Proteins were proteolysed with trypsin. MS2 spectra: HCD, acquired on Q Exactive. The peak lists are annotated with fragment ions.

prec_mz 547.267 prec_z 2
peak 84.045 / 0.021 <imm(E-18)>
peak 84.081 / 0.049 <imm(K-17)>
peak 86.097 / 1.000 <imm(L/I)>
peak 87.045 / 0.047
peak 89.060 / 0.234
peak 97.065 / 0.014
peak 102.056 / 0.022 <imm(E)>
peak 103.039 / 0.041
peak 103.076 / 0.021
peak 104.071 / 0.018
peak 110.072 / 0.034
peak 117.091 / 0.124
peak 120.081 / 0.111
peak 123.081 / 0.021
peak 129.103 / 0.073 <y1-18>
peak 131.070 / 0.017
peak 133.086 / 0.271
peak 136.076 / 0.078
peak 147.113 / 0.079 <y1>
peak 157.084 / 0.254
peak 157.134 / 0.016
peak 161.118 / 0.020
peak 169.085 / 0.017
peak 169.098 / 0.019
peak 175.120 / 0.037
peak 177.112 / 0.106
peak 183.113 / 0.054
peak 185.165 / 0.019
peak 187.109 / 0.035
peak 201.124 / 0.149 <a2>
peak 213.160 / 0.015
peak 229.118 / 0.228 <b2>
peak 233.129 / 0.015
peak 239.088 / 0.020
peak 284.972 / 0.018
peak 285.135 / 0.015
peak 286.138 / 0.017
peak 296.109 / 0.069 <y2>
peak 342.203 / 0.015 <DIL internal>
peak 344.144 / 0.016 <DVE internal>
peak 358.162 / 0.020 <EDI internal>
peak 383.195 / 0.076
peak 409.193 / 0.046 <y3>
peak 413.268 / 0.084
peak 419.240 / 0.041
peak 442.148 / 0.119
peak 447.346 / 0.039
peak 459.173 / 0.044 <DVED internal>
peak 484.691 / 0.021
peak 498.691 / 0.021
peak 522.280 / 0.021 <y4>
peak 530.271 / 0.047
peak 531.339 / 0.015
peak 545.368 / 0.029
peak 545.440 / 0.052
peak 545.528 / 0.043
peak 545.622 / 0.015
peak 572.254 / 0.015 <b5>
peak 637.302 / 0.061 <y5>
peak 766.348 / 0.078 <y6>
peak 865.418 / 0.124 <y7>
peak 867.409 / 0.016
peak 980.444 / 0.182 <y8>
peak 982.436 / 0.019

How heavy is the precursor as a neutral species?
1092.519 Da, obtained as 2 × (m/z − 1.00728).

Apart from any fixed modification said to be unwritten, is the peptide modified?
Modified: yes (methylthio (MMTS) blocking on C8).

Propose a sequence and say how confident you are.
IDVEDILC(+45.99)K
Chance of being right: 99%

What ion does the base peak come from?
m/z 86.097 = imm(L/I); the immonium ion of leucine or isoleucine.

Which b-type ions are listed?
b2 and b5.

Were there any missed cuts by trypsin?
Missed cleavages: none.

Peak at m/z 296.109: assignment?
m/z 296.109 is y2: the last 2 residues (CK), charge 1+.